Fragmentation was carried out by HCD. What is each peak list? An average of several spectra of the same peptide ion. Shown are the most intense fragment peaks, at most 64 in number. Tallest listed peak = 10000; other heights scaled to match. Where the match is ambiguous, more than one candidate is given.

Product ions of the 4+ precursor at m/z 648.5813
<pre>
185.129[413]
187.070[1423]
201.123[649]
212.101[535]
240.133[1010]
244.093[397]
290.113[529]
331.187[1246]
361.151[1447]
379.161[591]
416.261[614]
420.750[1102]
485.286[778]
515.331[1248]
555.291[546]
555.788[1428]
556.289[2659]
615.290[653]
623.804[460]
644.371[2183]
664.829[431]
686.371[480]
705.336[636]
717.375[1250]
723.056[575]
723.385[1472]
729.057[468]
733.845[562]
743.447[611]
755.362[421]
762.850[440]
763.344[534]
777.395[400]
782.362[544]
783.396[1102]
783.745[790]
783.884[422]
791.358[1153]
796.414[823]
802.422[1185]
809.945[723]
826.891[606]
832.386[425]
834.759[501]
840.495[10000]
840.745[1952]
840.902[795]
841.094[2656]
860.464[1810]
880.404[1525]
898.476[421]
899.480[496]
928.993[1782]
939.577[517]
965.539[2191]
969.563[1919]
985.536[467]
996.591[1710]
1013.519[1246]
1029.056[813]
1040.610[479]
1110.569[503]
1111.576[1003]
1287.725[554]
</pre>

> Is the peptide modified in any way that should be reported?
Yes, the peptide bears deamidation on N2.

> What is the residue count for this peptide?
The peptide has 24 residues.

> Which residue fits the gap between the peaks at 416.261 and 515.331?
Spacing 99.070 -> valine (V), residue mass 99.068.

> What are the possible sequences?
AN[+0.9840]GYQSLHTSMIGPHGVPVEVQIR [0.99]

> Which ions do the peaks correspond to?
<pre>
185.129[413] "unknown"
187.070[1423] "b2+"
201.123[649] "internal SL"
212.101[535] "unknown"
240.133[1010] "unknown"
244.093[397] "b3+"
290.113[529] "unknown"
331.187[1246] "unknown"
361.151[1447] "internal YQS-H2O"
379.161[591] "internal YQS"
416.261[614] "y3+"
420.750[1102] "y7++"
485.286[778] "unknown"
515.331[1248] "y4+"
555.291[546] "unknown"
555.788[1428] "unknown"
556.289[2659] "unknown"
615.290[653] "unknown"
623.804[460] "unknown"
644.371[2183] "y5+"
664.829[431] "unknown"
686.371[480] "y19+++"
705.336[636] "unknown"
717.375[1250] "unknown"
723.056[575] "unknown"
723.385[1472] "unknown"
729.057[468] "y20+++"
733.845[562] "unknown"
743.447[611] "y6+"
755.362[421] "unknown"
762.850[440] "unknown"
763.344[534] "unknown"
777.395[400] "unknown"
782.362[544] "unknown"
783.396[1102] "y21+++"
783.745[790] "unknown"
783.884[422] "unknown"
791.358[1153] "unknown"
796.414[823] "unknown"
802.422[1185] "y22+++"
809.945[723] "y15++"
826.891[606] "b16++"
832.386[425] "unknown"
834.759[501] "unknown"
840.495[10000] "y7+"
840.745[1952] "y23+++"
840.902[795] "unknown"
841.094[2656] "unknown"
860.464[1810] "y16++"
880.404[1525] "unknown"
898.476[421] "unknown"
899.480[496] "unknown"
928.993[1782] "y17++"
939.577[517] "y8+"
965.539[2191] "unknown"
969.563[1919] "unknown"
985.536[467] "y18++"
996.591[1710] "y9+"
1013.519[1246] "unknown"
1029.056[813] "y19++"
1040.610[479] "unknown"
1110.569[503] "unknown"
1111.576[1003] "unknown"
1287.725[554] "y12+"
</pre>

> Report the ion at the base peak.
Ion: y7+. m/z: 840.495. Corresponds to the last 7 residues (PVEVQIR), charge 1+.

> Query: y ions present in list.
y3, y4, y5, y6, y7, y8, y9, y12, y15, y16, y17, y18, y19, y20, y21, y22 and y23.

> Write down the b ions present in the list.
b2, b3 and b16.

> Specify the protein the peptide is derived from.
Bifunctional (p)ppGpp synthase/hydrolase SpoT (spoT, P0AG24), residues 300 to 323.